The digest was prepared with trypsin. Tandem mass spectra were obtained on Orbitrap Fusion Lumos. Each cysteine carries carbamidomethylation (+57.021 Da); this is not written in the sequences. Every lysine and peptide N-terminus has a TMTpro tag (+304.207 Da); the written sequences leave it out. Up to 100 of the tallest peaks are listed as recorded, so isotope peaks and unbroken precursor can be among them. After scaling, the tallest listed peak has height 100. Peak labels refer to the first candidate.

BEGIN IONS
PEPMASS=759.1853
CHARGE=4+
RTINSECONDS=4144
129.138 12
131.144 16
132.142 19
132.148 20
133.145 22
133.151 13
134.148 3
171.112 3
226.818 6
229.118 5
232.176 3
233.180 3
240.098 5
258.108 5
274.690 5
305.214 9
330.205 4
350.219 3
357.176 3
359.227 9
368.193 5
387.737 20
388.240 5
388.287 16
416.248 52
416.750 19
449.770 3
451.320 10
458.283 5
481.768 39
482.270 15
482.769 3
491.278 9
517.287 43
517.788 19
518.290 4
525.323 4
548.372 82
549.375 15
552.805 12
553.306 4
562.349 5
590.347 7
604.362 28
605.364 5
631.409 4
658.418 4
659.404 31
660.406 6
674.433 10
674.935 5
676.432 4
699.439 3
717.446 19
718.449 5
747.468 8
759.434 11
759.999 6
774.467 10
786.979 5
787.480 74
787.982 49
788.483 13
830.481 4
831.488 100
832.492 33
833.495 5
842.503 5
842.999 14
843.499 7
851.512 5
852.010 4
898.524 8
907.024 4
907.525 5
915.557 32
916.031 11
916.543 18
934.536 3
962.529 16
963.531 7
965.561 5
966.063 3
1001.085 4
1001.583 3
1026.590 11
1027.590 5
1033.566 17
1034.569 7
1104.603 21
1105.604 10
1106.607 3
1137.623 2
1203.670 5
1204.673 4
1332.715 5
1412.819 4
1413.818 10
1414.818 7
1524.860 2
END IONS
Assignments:
451.320,y1 +K
548.372,y2 +P
274.690,y2 2+
676.432,y3 +Q
747.468,y4 +A
915.557,y6 +PA
458.283,y6 2+
674.433,y7 2+ +K
787.480,y9 2+ +PE
525.323,y9 3+
851.512,y10 2+ +Q
916.031,y11 2+ +E
965.561,y12 2+ +V
1001.085,y13 2+ +A
491.278,b2 +GE
604.362,b3 +I
717.446,b4 +L
774.467,b5 +G
831.488,b6 +G
962.529,b7 +M
1033.566,b8 +A
1104.603,b9 +A
1203.670,b10 +V
1332.715,b11 +E
658.418,y3-H2O
659.404,y3-NH3
330.205,y3-NH3 2+
898.524,y6-NH3
449.770,y6-NH3 2+
842.503,y10-H2O 2+
842.999,y10-NH3 2+
907.024,y11-H2O 2+
907.525,y11-NH3 2+
699.439,b4-H2O
934.536,a7
171.112,int(LG)
229.118,int(VE)
240.098,int(EQ-H2O)
258.108,int(EQ)
357.176,int(VEQ)
368.193,int(PAAQ)
562.349,int(EK)
305.214,cleaved tag
129.138,tag reporter
131.144,tag reporter
132.142,tag reporter
132.148,tag reporter
133.145,tag reporter
133.151,tag reporter
134.148,tag reporter
549.375,y2 isotope
605.364,b3 isotope
660.406,y3-NH3 isotope
674.935,y7 2+ isotope
718.449,b4 isotope
787.982,y9 2+ isotope
788.483,y9 2+ 2nd isotope
832.492,b6 isotope
833.495,b6 2nd isotope
843.499,y10-NH3 2+ isotope
852.010,y10 2+ isotope
963.531,b7 isotope
966.063,y12 2+ isotope
1001.583,y13 2+ isotope
1034.569,b8 isotope
1105.604,b9 isotope
1106.607,b9 2nd isotope
1204.673,b10 isotope
Plausible peptides: {"GEILGGMAAVEQPEKPAAQPK": "99%"}
Modifications: only the fixed ones; Formula: C116[13C]21H228N28[15N]6O39S; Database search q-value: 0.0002; Observed mass: 3032.712 Da; Stretches of unproven order: G1-E2, P13-E14, P16-A17